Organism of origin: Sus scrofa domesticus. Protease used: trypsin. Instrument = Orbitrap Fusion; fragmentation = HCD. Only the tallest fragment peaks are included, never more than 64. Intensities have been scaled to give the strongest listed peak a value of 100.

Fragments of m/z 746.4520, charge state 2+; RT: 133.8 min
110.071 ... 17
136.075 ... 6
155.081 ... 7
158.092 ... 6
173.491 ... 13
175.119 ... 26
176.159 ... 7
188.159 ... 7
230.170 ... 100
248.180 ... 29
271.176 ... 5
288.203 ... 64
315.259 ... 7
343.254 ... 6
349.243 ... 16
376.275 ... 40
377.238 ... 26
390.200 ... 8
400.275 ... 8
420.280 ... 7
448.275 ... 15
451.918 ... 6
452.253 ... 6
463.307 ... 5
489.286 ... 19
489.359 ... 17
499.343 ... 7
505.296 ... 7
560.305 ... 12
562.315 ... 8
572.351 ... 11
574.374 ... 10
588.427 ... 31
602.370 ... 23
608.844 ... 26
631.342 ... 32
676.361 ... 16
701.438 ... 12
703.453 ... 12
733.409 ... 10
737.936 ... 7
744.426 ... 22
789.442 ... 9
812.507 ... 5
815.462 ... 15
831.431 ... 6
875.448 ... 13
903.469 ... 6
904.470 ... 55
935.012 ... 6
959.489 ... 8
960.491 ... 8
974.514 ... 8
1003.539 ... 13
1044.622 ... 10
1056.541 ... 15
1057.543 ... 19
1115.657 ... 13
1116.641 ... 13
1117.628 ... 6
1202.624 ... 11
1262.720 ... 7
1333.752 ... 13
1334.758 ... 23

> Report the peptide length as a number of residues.
Its length is 10 residues.

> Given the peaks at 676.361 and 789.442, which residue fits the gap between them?
Delta = 113.081; match: leucine or isoleucine (L/I) (residue mass 113.084).

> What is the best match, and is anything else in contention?
[TMT6plex]-FAGGNLDVLK[TMT6plex] - very high, 99%

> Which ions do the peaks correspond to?
376.275 y1
489.359 y2
588.427 y3
703.453 y4
1044.622 y8
1115.657 y9
377.238 b1
448.275 b2
505.296 b3
562.315 b4
676.361 b5
789.442 b6
904.470 b7
1003.539 b8
349.243 a1
420.280 a2
737.936 precursor-NH3 2+
230.170 whole tag

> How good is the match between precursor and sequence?
We calculate m/z 746.4504, so the error is +2.1 ppm.

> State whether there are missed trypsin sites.
Zero missed sites.

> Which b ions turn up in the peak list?
b1, b2, b3, b4, b5, b6, b7 and b8.